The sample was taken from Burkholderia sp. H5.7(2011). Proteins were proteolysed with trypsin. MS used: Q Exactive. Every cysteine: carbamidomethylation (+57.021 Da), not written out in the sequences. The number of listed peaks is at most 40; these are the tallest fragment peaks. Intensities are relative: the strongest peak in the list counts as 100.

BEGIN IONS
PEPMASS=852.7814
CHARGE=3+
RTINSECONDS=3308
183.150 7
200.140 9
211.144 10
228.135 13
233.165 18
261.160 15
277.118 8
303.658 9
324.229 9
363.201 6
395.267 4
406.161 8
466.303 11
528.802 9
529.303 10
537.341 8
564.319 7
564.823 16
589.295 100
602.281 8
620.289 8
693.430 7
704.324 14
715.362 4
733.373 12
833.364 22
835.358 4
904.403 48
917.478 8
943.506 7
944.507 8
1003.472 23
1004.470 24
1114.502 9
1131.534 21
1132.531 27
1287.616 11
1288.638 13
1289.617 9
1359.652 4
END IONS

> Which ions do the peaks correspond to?
363.201 -> y3 +TSR; 589.295 -> y5 +PE; 704.324 -> y6 +D; 833.364 -> y7 +E; 904.403 -> y8 +A; 1003.472 -> y9 +V; 1131.534 -> y10 +Q; 1287.616 -> y12 +GV; 715.362 -> y14++ +AA; 261.160 -> b2 +IF; 620.289 -> b5 +EET; 733.373 -> b6 +L; 943.506 -> b8 +PL; 1114.502 -> y10-NH3; 602.281 -> b5-H2O; 233.165 -> a2; 183.150 -> internal LP-CO; 200.140 -> internal VQ-CO; 211.144 -> internal LP; 228.135 -> internal VQ; 277.118 -> internal FE; 324.229 -> internal LPL; 395.267 -> internal PLLA; 406.161 -> internal FEE; 466.303 -> internal PLLAA; 537.341 -> internal PLLAAA; 944.507 -> b8 isotope; 1004.470 -> y9 isotope; 1132.531 -> y10 isotope

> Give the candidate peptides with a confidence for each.
IFEETLPLLAAAGVQVAEDPETSR - 99%